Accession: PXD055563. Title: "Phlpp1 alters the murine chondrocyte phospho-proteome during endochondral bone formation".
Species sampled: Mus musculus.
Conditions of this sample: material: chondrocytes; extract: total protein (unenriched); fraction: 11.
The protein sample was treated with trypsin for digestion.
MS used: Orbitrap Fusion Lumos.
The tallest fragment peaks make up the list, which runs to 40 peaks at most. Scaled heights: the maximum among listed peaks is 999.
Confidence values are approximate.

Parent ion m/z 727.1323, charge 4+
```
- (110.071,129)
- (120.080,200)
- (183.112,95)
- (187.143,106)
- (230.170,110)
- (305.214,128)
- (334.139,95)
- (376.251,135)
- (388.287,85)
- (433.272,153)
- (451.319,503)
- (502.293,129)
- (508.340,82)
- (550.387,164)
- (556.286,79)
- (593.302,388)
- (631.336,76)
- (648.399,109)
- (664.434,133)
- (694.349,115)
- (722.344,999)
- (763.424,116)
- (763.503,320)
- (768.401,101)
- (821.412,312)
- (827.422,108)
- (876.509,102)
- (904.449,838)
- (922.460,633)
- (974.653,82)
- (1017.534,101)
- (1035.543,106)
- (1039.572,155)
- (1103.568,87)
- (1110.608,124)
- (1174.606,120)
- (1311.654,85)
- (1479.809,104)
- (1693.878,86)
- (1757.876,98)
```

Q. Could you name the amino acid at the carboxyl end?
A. Lysine (K)

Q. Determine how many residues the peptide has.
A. Its length is 20 residues.

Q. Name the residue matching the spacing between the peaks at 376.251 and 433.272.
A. It works out to 57.021, which fits glycine (G) (residue mass 57.021).

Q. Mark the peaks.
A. y(1) (451.319), y(4) (827.422), y(6) (1103.568), y(7) (1174.606), y(8) (1311.654), y(12) (1757.876), b(1) (376.251), b(2) (433.272), b(3) (593.302), b(4) (722.344), b(5) (821.412), b(6) (922.460), b(7) (1035.543), y(3)-CH4SO (648.399), y(4)-CH4SO (763.424), y(5)-CH4SO (876.509), y(6)-CH4SO (1039.572), y(7)-CH4SO (1110.608), y(12)-CH4SO (1693.878), b(6)-H2O (904.449), b(7)-H2O (1017.534), a(4) (694.349), FAD internal (334.139), Imm-H (110.071), Imm-F (120.080), intact tag (305.214)

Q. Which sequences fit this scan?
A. (+304.21)-AGC(+57.02)EVTILFADLHAYLDNM(+15.99)K(+304.21) [99%]

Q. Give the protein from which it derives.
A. Tyrosine--tRNA ligase, cytoplasmic (Yars1, Q91WQ3), residues 65 to 84.

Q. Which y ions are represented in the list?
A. y1, y4, y6, y7, y8 and y12.

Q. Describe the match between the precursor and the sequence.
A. Against the calculated m/z of 727.1325, the error is -0.3 ppm.

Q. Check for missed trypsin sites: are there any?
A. Missed sites: 0.